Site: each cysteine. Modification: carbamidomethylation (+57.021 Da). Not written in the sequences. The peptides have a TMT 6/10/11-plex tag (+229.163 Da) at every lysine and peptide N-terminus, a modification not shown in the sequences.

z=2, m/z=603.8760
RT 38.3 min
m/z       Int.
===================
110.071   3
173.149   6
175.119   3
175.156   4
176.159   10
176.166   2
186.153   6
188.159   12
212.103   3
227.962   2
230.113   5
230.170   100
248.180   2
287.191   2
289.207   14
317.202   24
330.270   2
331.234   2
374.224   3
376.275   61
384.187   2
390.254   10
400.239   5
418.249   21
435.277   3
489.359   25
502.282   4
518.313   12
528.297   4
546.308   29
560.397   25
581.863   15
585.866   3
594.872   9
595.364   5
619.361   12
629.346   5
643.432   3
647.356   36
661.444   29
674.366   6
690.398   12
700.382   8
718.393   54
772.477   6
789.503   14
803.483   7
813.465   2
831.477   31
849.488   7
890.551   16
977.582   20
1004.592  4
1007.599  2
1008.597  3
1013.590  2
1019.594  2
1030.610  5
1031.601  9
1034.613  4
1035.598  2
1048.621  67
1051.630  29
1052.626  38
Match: STQTAIK
Confidence: very high
Other candidates: none found
Chemical formula: C47[13C]8H97N11[15N]2O16
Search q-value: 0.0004
Peak assignments: 376.275 [y1 +K] | 489.359 [y2 +I] | 560.397 [y3 +A] | 661.444 [y4 +T] | 789.503 [y5 +Q] | 890.551 [y6 +T] | 317.202 [b1 +S] | 418.249 [b2 +T] | 546.308 [b3 +Q] | 647.356 [b4 +T] | 718.393 [b5 +A] | 831.477 [b6 +I] | 643.432 [y4-18] | 772.477 [y5-17] | 400.239 [b2-18] | 528.297 [b3-18] | 629.346 [b4-18] | 700.382 [b5-18] | 813.465 [b6-18] | 289.207 [a1] | 390.254 [a2] | 518.313 [a3] | 619.361 [a4] | 690.398 [a5] | 803.483 [a6] | 594.872 [precursor-18^2] | 595.364 [precursor-17^2] | 212.103 [TQ-18 internal] | 230.113 [TQ internal] | 230.170 [intact tag]

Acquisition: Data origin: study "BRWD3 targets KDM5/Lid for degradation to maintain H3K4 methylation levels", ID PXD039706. Sample from Drosophila melanogaster. Experimental condition: material: embryos; time: 18-24 h after egg laying; extract: anti-HA immunoprecipitation; mixed conditions: BRWD3-HA IP and Oregon-R control IP, 3 replicates each. Digestion protease: trypsin. Spectra were acquired by HCD fragmentation; the instrument was Orbitrap Fusion.